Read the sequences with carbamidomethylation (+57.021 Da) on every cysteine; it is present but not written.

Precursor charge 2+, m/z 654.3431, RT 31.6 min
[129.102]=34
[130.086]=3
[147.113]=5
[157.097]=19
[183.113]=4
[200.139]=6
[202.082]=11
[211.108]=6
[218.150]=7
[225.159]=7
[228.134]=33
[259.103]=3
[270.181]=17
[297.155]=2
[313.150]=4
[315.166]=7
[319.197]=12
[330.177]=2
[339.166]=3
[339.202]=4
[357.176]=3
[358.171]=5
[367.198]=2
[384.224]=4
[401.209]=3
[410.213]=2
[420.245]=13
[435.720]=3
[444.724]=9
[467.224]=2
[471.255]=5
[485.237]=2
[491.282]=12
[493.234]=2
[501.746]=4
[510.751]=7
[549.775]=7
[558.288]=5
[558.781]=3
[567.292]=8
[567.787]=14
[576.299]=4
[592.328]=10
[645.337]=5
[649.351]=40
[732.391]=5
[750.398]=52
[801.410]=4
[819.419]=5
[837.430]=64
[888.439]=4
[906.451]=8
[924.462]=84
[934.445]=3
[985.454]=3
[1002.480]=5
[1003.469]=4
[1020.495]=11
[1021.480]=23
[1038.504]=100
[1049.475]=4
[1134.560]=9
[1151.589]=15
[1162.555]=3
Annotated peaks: [(147.113, "y1 +K"), (218.150, "y2 +A"), (319.197, "y3 +T"), (420.245, "y4 +T"), (491.282, "y5 +A"), (592.328, "y6 +T"), (649.351, "y7 +G"), (750.398, "y8 +T"), (837.430, "y9 +S"), (924.462, "y10 +S"), (1038.504, "y11 +N"), (1151.589, "y12 +I"), (576.299, "y12++"), (157.097, "b2 +GV"), (270.181, "b3 +I"), (384.224, "b4 +N"), (471.255, "b5 +S"), (558.288, "b6 +S"), (888.439, "b10"), (130.086, "y1-NH3"), (200.139, "y2-H2O"), (732.391, "y8-H2O"), (819.419, "y9-H2O"), (410.213, "y9-H2O++"), (906.451, "y10-H2O"), (1020.495, "y11-H2O"), (1021.480, "y11-NH3"), (510.751, "y11-H2O++"), (1134.560, "y12-NH3"), (567.292, "y12-H2O++"), (567.787, "y12-NH3++"), (367.198, "b4-NH3"), (129.102, "a2"), (645.337, "precursor-H2O++"), (202.082, "internal-NS"), (228.134, "internal-IN"), (297.155, "internal-INS-H2O"), (315.166, "internal-INS")]
Top candidate: GVINSSTGTATTAK, probability 0.99
Elemental formula: C53H94N16O22 | Precursor error: -0.9 ppm | Order not shown by the fragments: G1-V2

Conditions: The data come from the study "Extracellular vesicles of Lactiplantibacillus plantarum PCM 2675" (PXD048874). EVs from cells on MRS agar by differential centrifugation; 20 µg protein in SDS Tris buffer, sonicated, TCA precipitated, Trypsin/Lys-C digested; nanoLC (UltiMate 3000) with Q Exactive HF, data-dependent MS/MS. Recorded for this sample: organism: Lactiplantibacillus plantarum; strain: PCM 2675; material: extracellular vesicles; medium: MRS agar. Peptides were generated by digestion with trypsin. Run on Q Exactive HF.